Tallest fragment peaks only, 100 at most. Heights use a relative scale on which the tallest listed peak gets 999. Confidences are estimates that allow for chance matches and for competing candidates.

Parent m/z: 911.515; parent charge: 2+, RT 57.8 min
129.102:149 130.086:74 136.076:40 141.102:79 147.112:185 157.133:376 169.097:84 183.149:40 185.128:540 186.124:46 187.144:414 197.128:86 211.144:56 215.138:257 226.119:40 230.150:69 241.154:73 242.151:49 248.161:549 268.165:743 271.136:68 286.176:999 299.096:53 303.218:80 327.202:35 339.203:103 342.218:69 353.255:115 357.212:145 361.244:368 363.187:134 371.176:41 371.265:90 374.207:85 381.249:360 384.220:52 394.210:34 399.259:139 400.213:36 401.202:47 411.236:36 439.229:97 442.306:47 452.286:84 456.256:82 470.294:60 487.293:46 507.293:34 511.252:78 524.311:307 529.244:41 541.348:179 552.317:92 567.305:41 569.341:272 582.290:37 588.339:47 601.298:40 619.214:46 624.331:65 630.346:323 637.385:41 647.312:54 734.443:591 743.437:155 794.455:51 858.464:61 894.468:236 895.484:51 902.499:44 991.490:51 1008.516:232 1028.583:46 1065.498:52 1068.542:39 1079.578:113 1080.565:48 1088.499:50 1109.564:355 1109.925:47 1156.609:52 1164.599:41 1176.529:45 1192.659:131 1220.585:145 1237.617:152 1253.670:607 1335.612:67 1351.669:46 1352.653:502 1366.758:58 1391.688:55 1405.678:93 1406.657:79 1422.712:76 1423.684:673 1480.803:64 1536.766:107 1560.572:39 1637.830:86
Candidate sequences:
* K[+57.0215]GVNLPGAAVDLPAVSEK (prob. 30%)
* something unlisted (prob. 70%)
Neutral mass: 1821.015 Da
What each peak is:
y_1	147.112
y_3	363.187
y_6	630.346
y_7	743.437
y_8	858.464
y_10	1028.583
y_12	1156.609
y_13	1253.670
y_14	1366.758
y_15	1480.803
b_3	342.218
b_4	456.256
b_5	569.341
b_8	794.455
b_11	1079.578
b_12	1192.659
y_1-H2O	129.102
y_1-NH3	130.086
b_2-NH3	226.119
b_4-NH3	439.229
b_5-NH3	552.317
a_5	541.348
prec-H2O^2+	902.499

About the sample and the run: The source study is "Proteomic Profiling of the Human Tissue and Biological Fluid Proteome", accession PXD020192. The sample was taken from Homo sapiens. Conditions of this sample: material: medulla oblongata; clinical group: normal. Enzyme: trypsin. How were the spectra acquired? On Q Exactive HF, using HCD.